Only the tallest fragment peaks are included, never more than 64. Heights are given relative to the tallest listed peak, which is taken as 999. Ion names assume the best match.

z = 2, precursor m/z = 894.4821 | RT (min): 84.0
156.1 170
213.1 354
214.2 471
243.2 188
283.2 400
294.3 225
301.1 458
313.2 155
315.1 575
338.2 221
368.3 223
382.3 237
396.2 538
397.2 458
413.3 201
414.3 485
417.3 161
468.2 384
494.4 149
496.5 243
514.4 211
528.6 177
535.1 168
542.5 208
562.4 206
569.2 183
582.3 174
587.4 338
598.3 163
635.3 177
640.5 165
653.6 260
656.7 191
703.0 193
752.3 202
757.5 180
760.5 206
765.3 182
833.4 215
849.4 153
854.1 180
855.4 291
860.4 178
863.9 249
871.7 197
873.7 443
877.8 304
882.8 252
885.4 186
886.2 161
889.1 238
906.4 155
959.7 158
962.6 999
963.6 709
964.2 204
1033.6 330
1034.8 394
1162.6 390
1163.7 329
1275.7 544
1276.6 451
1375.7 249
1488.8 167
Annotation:
  338.2 y2
  582.3 y4
  752.3 y6
  962.6 y8
  1033.6 y9
  1162.6 y10
  1275.7 y11
  214.2 b2
  301.1 b3
  414.3 b4
  283.2 b3-H2O
  496.5 b5-NH3
  906.4 b9-NH3
  885.4 precursor-H2O++
  963.6 y8 iso1
  1163.7 y10 iso1
  1276.6 y11 iso1
Ranked matches:
1. VNSLVLEAPIGLEDYR | 99%
Theoretical neutral mass: 1786.9465 Da
Explained intensity: 37%
Cleavages seen: 10 of 15
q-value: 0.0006
Order not shown by the fragments: V1-N2, P9-I10, G11-L12, E13-D14, Y15-R16

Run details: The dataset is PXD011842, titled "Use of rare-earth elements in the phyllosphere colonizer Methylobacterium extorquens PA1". Organism: Methylorubrum extorquens PA1. Digestion protease: trypsin. Mass spectrometer: Orbitrap Fusion. Fragmentation method: HCD. Fragment masses are of low resolution, good to about 0.5 m/z.